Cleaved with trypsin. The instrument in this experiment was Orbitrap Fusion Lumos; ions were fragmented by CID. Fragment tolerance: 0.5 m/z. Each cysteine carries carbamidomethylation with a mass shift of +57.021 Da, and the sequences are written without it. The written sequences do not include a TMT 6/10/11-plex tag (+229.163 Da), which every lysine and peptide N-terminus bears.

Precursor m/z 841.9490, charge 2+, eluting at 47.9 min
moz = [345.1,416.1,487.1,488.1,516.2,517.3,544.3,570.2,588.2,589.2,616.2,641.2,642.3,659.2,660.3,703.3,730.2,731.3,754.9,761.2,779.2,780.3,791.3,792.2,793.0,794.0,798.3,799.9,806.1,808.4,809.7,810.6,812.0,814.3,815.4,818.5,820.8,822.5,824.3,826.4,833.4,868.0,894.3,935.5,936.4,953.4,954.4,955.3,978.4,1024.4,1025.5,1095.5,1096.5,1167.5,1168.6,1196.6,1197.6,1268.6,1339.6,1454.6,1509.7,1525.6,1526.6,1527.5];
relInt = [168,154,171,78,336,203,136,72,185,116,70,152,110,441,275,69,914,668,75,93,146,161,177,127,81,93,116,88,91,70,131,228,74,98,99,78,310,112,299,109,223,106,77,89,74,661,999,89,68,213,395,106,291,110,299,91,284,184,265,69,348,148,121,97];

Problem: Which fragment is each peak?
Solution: y4 516.2; y8 953.4; y9 +A 1024.4; y10 +A 1095.5; y11 +T 1196.6; b1 +D 345.1; b2 +A 416.1; b3 +A 487.1; b4 +T 588.2; b5 +A 659.2; b6 +A 730.2; b10 1167.5; b4-H2O 570.2; b5-H2O 641.2

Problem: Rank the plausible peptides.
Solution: DAATAAPPQDLLDR (99%)